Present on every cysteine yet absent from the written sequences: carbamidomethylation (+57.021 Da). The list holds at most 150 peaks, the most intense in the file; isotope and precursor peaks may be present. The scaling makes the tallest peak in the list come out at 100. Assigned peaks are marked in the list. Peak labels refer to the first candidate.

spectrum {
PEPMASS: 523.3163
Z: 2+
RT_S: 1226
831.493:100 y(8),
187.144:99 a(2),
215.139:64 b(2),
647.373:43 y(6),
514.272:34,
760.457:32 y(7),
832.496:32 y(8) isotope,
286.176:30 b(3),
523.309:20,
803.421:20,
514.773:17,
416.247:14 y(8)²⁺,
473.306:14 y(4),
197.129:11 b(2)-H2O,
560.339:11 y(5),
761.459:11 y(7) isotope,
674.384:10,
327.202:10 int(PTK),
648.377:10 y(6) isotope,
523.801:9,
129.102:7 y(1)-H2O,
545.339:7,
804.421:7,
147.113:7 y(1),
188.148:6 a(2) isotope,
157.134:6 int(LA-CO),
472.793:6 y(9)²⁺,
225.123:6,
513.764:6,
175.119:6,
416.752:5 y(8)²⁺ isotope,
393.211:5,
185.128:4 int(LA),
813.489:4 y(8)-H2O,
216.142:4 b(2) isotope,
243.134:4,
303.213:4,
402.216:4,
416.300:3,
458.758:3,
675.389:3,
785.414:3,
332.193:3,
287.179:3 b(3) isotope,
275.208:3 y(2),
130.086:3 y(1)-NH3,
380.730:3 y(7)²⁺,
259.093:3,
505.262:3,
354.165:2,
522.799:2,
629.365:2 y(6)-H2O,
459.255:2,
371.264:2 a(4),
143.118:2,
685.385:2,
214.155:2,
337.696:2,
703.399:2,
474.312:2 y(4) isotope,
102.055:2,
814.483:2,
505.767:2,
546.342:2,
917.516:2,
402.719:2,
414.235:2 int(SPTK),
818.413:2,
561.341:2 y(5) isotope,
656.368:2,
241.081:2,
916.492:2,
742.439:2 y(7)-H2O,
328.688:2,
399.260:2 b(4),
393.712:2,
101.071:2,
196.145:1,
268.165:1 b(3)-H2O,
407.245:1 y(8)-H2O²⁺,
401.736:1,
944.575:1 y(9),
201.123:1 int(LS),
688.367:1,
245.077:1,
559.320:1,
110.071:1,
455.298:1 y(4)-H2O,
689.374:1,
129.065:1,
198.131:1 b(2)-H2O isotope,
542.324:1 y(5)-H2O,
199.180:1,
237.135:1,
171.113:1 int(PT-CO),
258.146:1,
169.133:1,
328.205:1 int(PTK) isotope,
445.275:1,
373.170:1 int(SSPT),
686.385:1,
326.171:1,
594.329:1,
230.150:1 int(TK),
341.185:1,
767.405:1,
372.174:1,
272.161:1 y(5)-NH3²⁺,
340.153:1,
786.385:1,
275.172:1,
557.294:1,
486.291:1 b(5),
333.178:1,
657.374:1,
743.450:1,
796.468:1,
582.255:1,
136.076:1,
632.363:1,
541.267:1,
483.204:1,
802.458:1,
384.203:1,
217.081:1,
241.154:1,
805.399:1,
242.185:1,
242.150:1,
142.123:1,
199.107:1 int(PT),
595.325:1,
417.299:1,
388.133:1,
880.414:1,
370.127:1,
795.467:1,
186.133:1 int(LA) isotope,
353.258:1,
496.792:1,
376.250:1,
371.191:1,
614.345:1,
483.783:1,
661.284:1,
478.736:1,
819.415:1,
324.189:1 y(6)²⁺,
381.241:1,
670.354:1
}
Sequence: TLALSSPTKK (confident, 99%)
Chemical formula: C46H84N12O15 | Theoretical neutral mass: 1044.6179 Da | Precursor mass error: +0.1 ppm | Backbone bonds with an ion: 8 of 9 | Observed mass: 1044.618 Da | Order not fixed by the main ion series: P7-T8

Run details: Recorded for this sample: run type: standard. The data were collected using HCD fragmentation. Source: synthetic peptides.